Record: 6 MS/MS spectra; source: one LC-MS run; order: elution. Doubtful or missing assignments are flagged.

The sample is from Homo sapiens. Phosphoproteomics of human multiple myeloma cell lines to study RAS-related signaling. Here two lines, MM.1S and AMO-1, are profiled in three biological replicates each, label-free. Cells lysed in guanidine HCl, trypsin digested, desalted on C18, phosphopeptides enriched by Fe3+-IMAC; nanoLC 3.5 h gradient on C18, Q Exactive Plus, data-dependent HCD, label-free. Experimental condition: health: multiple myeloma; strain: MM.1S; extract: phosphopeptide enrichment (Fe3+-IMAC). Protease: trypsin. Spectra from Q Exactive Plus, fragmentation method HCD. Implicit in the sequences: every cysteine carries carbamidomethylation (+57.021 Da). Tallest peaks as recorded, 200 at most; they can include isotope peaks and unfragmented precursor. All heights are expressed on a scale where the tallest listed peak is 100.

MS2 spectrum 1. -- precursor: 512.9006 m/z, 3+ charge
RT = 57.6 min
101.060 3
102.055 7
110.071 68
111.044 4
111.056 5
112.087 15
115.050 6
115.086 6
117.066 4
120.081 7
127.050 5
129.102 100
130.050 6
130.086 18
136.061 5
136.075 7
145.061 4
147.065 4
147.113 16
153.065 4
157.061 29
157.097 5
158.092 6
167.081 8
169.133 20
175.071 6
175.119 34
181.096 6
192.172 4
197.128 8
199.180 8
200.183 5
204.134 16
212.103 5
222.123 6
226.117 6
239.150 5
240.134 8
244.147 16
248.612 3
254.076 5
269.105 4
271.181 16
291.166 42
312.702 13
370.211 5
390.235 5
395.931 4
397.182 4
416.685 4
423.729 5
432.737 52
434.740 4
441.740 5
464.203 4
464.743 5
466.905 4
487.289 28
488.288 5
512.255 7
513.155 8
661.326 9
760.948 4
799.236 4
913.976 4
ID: DS[+79.9663]SGNKIMHPVSGK
Est. probability: 50%
Other possibilities: DSS[+79.9663]GNKIMHPVSGK - 40%
Too few site-determining ions to place the modification firmly.
Taxon: Homo sapiens
Peak assignments for the first candidate: y1-H2O at 129.102; H immonium at 110.071; y3 at 291.166; y5 at 487.289; y1-NH3 at 130.086; y2 at 204.134; y5^2+ at 244.147; y1 at 147.113; y5 M+1 at 488.288; y4 at 390.235; y8^2+ at 434.740

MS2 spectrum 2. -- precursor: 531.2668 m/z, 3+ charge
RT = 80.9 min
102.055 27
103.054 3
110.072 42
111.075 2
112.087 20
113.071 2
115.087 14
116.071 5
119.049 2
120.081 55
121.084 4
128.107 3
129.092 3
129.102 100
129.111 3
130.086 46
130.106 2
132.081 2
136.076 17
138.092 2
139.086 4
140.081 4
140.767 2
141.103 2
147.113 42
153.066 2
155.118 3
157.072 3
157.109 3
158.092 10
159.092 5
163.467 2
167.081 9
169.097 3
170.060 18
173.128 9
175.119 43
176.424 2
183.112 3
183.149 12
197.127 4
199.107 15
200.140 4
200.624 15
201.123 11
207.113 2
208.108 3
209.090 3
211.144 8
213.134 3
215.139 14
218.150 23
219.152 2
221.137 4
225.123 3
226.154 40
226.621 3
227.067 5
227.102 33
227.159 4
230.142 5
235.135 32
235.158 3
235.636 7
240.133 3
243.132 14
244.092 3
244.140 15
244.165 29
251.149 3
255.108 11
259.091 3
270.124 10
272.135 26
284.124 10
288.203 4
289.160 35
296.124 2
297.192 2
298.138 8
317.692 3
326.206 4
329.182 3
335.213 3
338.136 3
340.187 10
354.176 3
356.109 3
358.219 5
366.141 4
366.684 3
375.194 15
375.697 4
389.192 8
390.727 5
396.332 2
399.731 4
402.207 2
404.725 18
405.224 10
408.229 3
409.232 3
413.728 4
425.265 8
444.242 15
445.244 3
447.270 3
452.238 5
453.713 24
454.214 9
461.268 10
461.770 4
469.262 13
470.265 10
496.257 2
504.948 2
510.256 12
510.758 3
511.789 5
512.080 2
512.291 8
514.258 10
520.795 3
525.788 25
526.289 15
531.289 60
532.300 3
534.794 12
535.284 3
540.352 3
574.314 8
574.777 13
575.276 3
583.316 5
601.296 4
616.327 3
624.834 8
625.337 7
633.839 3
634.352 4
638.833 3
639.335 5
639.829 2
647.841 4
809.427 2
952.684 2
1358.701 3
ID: RSRS[+79.9663]PLELEPEAK
Est. probability: 98%
Chemical formula: C64H111N20O25P
Theoretical neutral mass: 1590.7767 Da
Error: +1.2 ppm
Intensity explained: 41%
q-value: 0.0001
Taxon: Homo sapiens
Residues the ladder does not order: R1-S2, P5-L6, P10-E11
Peak assignments: y1-H2O at 129.102; y1-NH3 at 130.086; y1 at 147.113; b4-H3PO4^2+ at 235.135; E immonium at 102.055; b9-H3PO4^2+ at 525.788; b7^2+ at 453.713; y2 at 218.150; R-NH3 immonium at 112.087; b7-H3PO4^2+ at 404.725; b9-H3PO4^2+ M+1 at 526.289; b2 at 244.140; b3^2+ at 200.624; y4 at 444.242; b4-H3PO4 at 469.262; b9^2+ at 574.777; b8^2+ at 510.256; y2-NH3 at 201.123; int. PLE at 340.187; b7-H3PO4^2+ M+1 at 405.224; b8-H3PO4^2+ at 461.268; b4^2+ at 284.124; b7^2+ M+1 at 454.214; b6^2+ at 389.192; int. PEA at 298.138; b10-H3PO4^2+ at 574.314; b4-H3PO4^2+ M+1 at 235.636; b11-H3PO4^2+ M+1 at 639.335; y2-H2O at 200.140; b8-H3PO4^2+ M+1 at 461.770; b11-H3PO4^2+ at 638.833; y3-H2O at 329.182; b8^2+ M+1 at 510.758; b9^2+ M+1 at 575.276; y4 M+1 at 445.244; y1-H2O M+1 at 130.106; y2 M+1 at 219.152

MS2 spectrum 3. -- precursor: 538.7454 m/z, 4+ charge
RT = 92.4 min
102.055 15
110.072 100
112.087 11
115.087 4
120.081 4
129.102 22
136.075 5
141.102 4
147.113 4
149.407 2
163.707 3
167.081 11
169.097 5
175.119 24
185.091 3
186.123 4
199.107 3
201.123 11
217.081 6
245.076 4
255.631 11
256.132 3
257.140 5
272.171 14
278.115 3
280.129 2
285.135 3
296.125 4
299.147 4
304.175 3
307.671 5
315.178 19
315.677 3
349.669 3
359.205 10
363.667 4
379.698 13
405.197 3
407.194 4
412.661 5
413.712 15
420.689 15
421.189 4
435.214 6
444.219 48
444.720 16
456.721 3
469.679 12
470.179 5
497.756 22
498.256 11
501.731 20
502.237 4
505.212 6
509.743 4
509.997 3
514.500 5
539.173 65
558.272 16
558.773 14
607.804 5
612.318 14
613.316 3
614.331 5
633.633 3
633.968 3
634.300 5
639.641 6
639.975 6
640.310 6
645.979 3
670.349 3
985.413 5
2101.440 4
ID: HFRS[+79.9663]SENVLDEEGGRSPR
Est. probability: 70%
Other possibilities: HFRSS[+79.9663]ENVLDEEGGRSPR - 25%
Too few site-determining ions to place the modification firmly.
Taxon: Homo sapiens
Peak assignments for the first candidate: H immonium at 110.072; y8^2+ at 444.219; y1 at 175.119; y9^2+ at 501.731; y6^2+ at 315.178; y8^2+ M+1 at 444.720; y10^2+ at 558.272; b7-H3PO4^2+ at 420.689; E immonium at 102.055; y6-NH3 at 612.318; y2 at 272.171; y10^2+ M+1 at 558.773; y7^2+ at 379.698; b7^2+ at 469.679; R-NH3 immonium at 112.087; b4-H3PO4^2+ at 255.631; int. SP-H2O at 167.081; y3 at 359.205; int. SE at 217.081; y8-H2O^2+ at 435.214; a2 at 257.140; y11^2+ at 607.804; b6^2+ at 412.661; b7^2+ M+1 at 470.179; b7-H3PO4^2+ M+1 at 421.189; b5-H3PO4^2+ at 299.147; int. DE at 245.076; y9^2+ M+1 at 502.237; b6-H3PO4^2+ at 363.667; F immonium at 120.081; y6-NH3 M+1 at 613.316; int. SP at 185.091; y6^2+ M+1 at 315.677; b4-H3PO4^2+ M+1 at 256.132; int. FR at 304.175; b2 at 285.135

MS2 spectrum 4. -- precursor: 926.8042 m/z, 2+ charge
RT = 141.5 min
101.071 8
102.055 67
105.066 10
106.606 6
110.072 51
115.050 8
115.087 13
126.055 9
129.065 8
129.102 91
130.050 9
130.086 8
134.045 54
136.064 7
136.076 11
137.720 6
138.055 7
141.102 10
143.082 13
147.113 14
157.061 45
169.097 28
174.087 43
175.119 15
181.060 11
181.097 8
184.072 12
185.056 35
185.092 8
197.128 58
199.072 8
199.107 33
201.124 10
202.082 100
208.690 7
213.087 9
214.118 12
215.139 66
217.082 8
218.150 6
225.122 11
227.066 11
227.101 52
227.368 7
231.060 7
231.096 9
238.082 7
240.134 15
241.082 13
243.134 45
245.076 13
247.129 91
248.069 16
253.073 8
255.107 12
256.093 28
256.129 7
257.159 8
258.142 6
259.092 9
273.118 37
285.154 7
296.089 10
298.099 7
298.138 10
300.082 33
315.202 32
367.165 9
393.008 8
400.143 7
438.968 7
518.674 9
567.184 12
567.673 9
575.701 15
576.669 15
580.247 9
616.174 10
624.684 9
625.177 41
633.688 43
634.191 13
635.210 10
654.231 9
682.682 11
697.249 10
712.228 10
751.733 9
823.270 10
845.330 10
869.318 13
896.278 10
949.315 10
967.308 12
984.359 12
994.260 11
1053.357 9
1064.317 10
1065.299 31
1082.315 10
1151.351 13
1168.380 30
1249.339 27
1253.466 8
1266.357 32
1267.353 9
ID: NSATCHS[+79.9663]EDS[+79.9663]DLEID
Est. probability: 90%
Other possibilities: NSAT[+79.9663]CHSEDS[+79.9663]DLEID - 5%
Too few site-determining ions to place the modification firmly.
Chemical formula: C65H103N19O38P2S
Theoretical neutral mass: 1851.5907 Da
Error: +1.7 ppm
Intensity explained: 41%
Taxon: Homo sapiens
Residues the ladder does not order: N1-S2, T4-E8, L12-E13
Peak assignments for the first candidate: b2 at 202.082; y2 at 247.129; E immonium at 102.055; y1 at 134.045; H immonium at 110.072; a2 at 174.087; b11-H3PO4^2+ at 633.688; b10^2+ at 625.177; b3 at 273.118; b2-NH3 at 185.056; b11-H3PO4 at 1266.357; b9-NH3 at 1065.299; b3-NH3 at 256.093; b10 at 1249.339; b8-H3PO4 at 869.318; b10-H3PO4 at 1151.351; b11-H3PO4^2+ M+1 at 634.191; b3-H2O at 255.107; b9-H3PO4 at 984.359; b2-H2O at 184.072; b8 at 967.308; b11^2+ at 682.682; b9 at 1082.315; b9-H2O at 1064.317; b6-NH3 at 654.231; b11-H3PO4 M+1 at 1267.353

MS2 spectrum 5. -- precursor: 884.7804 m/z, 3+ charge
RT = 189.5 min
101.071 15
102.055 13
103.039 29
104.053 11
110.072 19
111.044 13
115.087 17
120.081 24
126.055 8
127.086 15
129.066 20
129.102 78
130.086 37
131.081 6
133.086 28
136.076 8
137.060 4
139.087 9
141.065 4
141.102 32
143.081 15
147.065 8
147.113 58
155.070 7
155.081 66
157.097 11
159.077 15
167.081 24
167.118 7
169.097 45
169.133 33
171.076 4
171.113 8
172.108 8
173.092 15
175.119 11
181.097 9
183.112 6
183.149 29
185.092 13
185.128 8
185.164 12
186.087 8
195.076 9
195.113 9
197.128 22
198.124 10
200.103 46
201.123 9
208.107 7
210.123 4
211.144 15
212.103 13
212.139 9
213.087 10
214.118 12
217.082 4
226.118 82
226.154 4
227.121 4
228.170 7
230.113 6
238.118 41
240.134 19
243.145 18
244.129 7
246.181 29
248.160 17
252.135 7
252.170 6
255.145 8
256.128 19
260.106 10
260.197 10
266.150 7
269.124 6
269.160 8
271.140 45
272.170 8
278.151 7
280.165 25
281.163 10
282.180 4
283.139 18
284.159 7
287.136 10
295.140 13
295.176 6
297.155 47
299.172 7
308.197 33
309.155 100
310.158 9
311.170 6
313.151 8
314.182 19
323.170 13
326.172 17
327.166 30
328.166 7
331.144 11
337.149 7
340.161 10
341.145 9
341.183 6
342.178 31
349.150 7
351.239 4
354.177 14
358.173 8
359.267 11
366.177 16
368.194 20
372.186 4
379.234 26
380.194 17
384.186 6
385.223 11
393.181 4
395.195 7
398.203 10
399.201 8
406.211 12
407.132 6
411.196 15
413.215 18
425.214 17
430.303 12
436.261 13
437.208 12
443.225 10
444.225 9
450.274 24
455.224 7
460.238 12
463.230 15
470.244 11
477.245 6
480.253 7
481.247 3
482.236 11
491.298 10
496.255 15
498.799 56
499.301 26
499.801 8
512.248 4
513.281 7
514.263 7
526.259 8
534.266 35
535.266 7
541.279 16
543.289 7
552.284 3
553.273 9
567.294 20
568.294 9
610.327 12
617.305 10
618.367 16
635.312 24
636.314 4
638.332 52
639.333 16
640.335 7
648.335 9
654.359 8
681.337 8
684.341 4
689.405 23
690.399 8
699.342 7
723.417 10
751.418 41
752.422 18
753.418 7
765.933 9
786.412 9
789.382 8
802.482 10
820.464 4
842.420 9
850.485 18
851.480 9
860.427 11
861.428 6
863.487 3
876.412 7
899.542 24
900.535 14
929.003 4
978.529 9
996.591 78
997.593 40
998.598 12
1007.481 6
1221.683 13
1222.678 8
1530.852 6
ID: GAAAAATGQPGTAPAGT[+79.9663]PGAPPLAGMAIVK
Est. probability: 70%
Other possibilities: GAAAAATGQPGT[+79.9663]APAGTPGAPPLAGMAIVK - 20%; GAAAAAT[+79.9663]GQPGTAPAGTPGAPPLAGMAIVK - 10%
Too few site-determining ions to place the modification firmly.
Taxon: Homo sapiens
Peak assignments for the first candidate: int. PAG at 226.118; y1-H2O at 129.102; y10 at 996.591; y1 at 147.113; y10^2+ at 498.799; int. APAG at 297.155; b3 at 200.103; b4 at 271.140; int. PGT-H2O at 238.118; y10 M+1 at 997.593; y1-NH3 at 130.086; int. PPL at 308.197; b5 at 342.178; int. PGTA at 327.166; y2 at 246.181; int. APPL at 379.234; y10^2+ M+1 at 499.301; y9^2+ at 450.274; y9 at 899.542; y7 at 689.405; int. PPLAGM at 567.294; b2 at 129.066; int. APA at 240.134; a5 at 314.182; int. PGT at 256.128; a4 at 243.145; b6 at 413.215; int. GQP at 283.139; y6 at 618.367; int. PLAGMA at 541.279; a2 at 101.071; b7-H2O at 496.255; int. PGAP at 323.170; int. ATG-H2O at 212.103; int. AAA at 214.118; y4 at 430.303; y10 M+2 at 998.598; int. PLAGM at 470.244; M immonium at 104.053; int. AGMA at 331.144; y3 at 359.267; int. AGM at 260.106; int. GQPG at 340.161; y8 at 802.482; int. TGQ at 287.136; b8-H2O at 553.273; int. PPLAGM M+1 at 568.294; y10^2+ M+2 at 499.801; b9-H2O at 681.337; a3 at 172.108; int. ATGQ at 358.173; int. PGTA M+1 at 328.166; b7 at 514.263; b9 at 699.342; int. AAT at 244.129; int. APP at 266.150; y2-H2O at 228.170; int. TAPA at 341.183; int. TGQ-H2O at 269.124; b13-H2O at 1007.481; int. PAGT[+79.9663] at 407.132; int. TGQP at 384.186; int. ATG at 230.113; int. PAG M+1 at 227.121; int. PLA at 282.180

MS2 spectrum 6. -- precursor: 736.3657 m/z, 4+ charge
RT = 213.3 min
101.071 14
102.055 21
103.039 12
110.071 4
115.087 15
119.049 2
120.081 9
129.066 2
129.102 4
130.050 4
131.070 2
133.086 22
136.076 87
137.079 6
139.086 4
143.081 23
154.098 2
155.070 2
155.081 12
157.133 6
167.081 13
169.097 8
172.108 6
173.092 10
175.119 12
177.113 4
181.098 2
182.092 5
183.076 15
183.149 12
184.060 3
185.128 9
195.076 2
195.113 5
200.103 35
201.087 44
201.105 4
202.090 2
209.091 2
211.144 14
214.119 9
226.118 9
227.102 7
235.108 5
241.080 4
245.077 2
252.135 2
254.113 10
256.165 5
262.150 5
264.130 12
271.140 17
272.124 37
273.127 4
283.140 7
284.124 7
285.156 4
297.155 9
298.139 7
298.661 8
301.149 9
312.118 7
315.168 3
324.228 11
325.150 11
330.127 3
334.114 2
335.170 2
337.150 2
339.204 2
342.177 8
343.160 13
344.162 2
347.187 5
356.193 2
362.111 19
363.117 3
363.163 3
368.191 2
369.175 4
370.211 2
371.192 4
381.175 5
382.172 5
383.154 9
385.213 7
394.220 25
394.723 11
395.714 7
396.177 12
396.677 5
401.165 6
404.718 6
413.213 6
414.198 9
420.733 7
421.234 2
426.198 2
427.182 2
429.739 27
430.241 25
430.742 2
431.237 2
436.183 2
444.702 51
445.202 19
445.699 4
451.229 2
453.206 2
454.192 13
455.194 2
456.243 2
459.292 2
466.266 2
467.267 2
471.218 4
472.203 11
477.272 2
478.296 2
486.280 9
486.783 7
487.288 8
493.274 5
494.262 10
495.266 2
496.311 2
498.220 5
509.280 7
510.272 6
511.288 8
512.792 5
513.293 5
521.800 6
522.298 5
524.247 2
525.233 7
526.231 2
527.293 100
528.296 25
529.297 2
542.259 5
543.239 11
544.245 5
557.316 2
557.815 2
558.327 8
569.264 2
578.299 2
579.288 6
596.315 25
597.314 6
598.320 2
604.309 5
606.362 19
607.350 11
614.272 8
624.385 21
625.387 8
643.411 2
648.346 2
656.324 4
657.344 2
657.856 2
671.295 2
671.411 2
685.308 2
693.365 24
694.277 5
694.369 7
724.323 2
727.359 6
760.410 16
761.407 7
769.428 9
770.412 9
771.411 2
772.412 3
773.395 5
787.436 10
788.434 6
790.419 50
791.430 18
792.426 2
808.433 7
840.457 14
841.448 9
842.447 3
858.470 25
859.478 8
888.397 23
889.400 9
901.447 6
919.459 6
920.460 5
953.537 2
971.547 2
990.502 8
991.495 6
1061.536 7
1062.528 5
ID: QATPLLYALAAEAEAAAQAAEPPS[+79.9663]PPASR
Est. probability: 99%
Chemical formula: C126H201N34O45P
Theoretical neutral mass: 2941.4223 Da
Error: +3.9 ppm
Intensity explained: 67%
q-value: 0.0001
Taxon: Homo sapiens
Residues the ladder does not order: Q1-A2, P4-L5, L6-Y7, A10-E21, P23-S24, P25-A27
Peak assignments: y5 at 527.293; Y immonium at 136.076; y8^2+ at 444.702; y8-H3PO4 at 790.419; int. AE at 201.087; int. AAE at 272.124; b2 at 200.103; y6-H3PO4 at 596.315; b8 at 858.470; y5 M+1 at 528.296; y7-H3PO4 at 693.365; y8 at 888.397; int. AA at 143.081; E immonium at 102.055; y8^2+ M+1 at 445.202; int. PPS[+79.9663] at 362.111; b6-H2O at 606.362; y8-H3PO4 M+1 at 791.430; int. AAQ at 271.140; b2-NH3 at 183.076; int. AA-CO at 115.087; int. PL at 211.144; a1 at 101.071; b8-H2O at 840.457; int. AAEA at 343.160; int. PL-CO at 183.149; y7^2+ at 396.177; int. AT-H2O at 155.081; y1 at 175.119; b6-NH3 at 607.350; int. PLL at 324.228; int. AT at 173.092; b5-NH3 at 494.262; int. AAE-H2O at 254.113; b7 at 787.436; y8 M+1 at 889.400; b7-H2O at 769.428; int. AAA at 214.119; b3 at 301.149; b8-NH3 at 841.448; int. AL at 185.128; b7-NH3 at 770.412; int. AAAQ at 342.177; int. PLLY at 487.288; y10-H3PO4 at 990.502; b8 M+1 at 859.478; int. PA at 169.097; int. PLLYA at 558.327; y6-H3PO4^2+ at 298.661; b5 at 511.288; y11-H3PO4 at 1061.536; int. EP at 227.102; b3-H2O at 283.140; b3-NH3 at 284.124; y5-H2O at 509.280; int. EAE-H2O at 312.118; y7-H3PO4 M+1 at 694.369; y8-H3PO4^2+ at 395.714; int. AEP at 298.139; y6-H3PO4 M+1 at 597.314; int. AL-CO at 157.133; y4-NH3 at 413.213; int. AEAE at 401.165; Y immonium M+1 at 137.079; a2 at 172.108; b7 M+1 at 788.434; y5-NH3 at 510.272; y9-H3PO4 at 919.459; b4-NH3 at 381.175; y7-H3PO4^2+ at 347.187; int. YA at 235.108; int. PP at 195.113; b5-H2O at 493.274; y9-H3PO4 M+1 at 920.460; y7^2+ M+1 at 396.677; b2-H2O at 182.092; y2 at 262.150; int. ALA at 256.165; b2 M+1 at 201.105; int. AAE M+1 at 273.127; int. AAEP at 369.175; y8^2+ M+2 at 445.699; int. PPS[+79.9663] M+1 at 363.117; int. EAE at 330.127; b8-NH3 M+1 at 842.447; int. PLLYAL at 671.411; int. EP-H2O at 209.091; y5 M+2 at 529.297; int. AE M+1 at 202.090; int. AAEA M+1 at 344.162; b9-H2O at 953.537; y8-H3PO4 M+2 at 792.426; b9 at 971.547; b7-NH3 M+1 at 771.411; y6-H3PO4 M+2 at 598.320; b5-NH3 M+1 at 495.266; y13-NH3^2+ at 671.295